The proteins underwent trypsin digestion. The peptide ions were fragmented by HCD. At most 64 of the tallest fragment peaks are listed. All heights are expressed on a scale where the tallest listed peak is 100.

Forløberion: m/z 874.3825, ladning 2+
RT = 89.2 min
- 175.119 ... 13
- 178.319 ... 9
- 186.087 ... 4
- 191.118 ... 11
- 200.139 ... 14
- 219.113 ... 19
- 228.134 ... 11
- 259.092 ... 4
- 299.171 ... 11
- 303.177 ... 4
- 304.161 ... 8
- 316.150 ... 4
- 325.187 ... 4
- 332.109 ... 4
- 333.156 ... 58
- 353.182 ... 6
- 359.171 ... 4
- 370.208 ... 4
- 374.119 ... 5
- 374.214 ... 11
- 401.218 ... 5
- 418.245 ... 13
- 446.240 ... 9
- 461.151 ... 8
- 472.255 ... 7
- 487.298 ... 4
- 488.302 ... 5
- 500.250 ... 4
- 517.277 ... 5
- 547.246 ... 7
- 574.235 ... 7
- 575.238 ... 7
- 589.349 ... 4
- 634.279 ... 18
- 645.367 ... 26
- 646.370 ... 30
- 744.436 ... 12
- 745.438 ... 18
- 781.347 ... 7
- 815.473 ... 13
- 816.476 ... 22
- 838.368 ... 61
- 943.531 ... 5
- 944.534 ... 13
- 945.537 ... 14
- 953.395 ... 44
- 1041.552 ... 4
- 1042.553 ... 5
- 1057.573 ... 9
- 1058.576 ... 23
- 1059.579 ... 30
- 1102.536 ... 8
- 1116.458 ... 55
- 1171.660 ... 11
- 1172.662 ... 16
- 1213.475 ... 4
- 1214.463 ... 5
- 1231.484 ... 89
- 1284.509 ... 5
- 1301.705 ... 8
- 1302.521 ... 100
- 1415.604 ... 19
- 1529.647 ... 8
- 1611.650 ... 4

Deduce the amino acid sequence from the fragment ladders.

Precursor at m/z 874.3825 and 2+, hence neutral mass 1746.750 Da.

y series, C-terminal end first, starting from the mass of water plus a proton (19.018):
y1 175.119: +156.101 = R
y2 304.161: +129.042 = E
y4 547.246: +243.085 = perhaps D + Q, or E + N, or G + W (order unknown)
y5 634.279: +87.033 = S
y6 781.347: +147.068 = F
y7 838.368: +57.021 = G
y8 953.395: +115.027 = D
y9 1116.458: +163.063 = Y
y10 1231.484: +115.026 = D
y11 1302.521: +71.037 = A
y12 1415.604: +113.083 = L/I
y13 1529.647: +114.043 = N
What remains between the final y ion and the whole peptide (MH+)? 218.11 = perhaps A + F (order unknown)

b series, N-terminal end first, starting from the mass of a proton (1.007):
b2 219.113: +218.106 = perhaps A + F (order unknown)
b3 333.156: +114.043 = N
b4 446.240: +113.084 = L/I
b5 517.277: +71.037 = A

That gives <gap 218.106>NLADYDGFS<gap 243.085>ER; these steps do not settle the rest. Each L may be isoleucine.

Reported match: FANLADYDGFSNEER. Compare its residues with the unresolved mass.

- FA: calculated 218.106, observed 218.106
- NE: calculated 243.086, observed 243.085
Its calculated mass is 1746.749 Da, and the precursor gives 1746.750.

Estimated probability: 99%
Peak labels: 175.119 is y1, 304.161 is y2, 547.246 is y4, 634.279 is y5, 781.347 is y6, 838.368 is y7, 953.395 is y8, 1116.458 is y9, 1231.484 is y10, 1302.521 is y11, 1415.604 is y12, 1529.647 is y13, 219.113 is b2, 333.156 is b3, 446.240 is b4, 517.277 is b5, 1213.475 is y10-H2O, 1214.463 is y10-NH3, 1284.509 is y11-H2O, 500.250 is b5-NH3, 191.118 is a2, 418.245 is a4, 186.087 is internal-AN, 200.139 is internal-NL-CO, 228.134 is internal-NL, 259.092 is internal-EE, 299.171 is internal-ANL, 370.208 is internal-ANLA